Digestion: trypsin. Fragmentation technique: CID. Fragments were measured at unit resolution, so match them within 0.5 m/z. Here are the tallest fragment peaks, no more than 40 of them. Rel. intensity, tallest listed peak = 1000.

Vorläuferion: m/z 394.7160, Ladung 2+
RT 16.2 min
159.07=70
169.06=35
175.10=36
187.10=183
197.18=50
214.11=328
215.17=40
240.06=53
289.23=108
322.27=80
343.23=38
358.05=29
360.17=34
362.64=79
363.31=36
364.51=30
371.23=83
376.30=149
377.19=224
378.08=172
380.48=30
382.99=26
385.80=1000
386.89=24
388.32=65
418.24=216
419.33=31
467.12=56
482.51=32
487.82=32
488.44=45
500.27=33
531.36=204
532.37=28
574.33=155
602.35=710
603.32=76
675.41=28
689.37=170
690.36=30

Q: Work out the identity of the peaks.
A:
mz,ion
159.07,a2
169.06,b2-H2O
175.10,y1
187.10,b2
240.06,b3-H2O
289.23,y2
343.23,a4
371.23,b4
385.80,precursor-H2O 2+
418.24,y3
419.33,y3 isotope
500.27,b5
531.36,y4
532.37,y4 isotope
602.35,y5
603.32,y5 isotope
689.37,y6
690.36,y6 isotope

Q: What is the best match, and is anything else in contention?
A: VSALENR
Assignment confidence: confident

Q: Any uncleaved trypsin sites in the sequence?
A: Missed sites: 0.

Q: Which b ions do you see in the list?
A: b2, b4 and b5.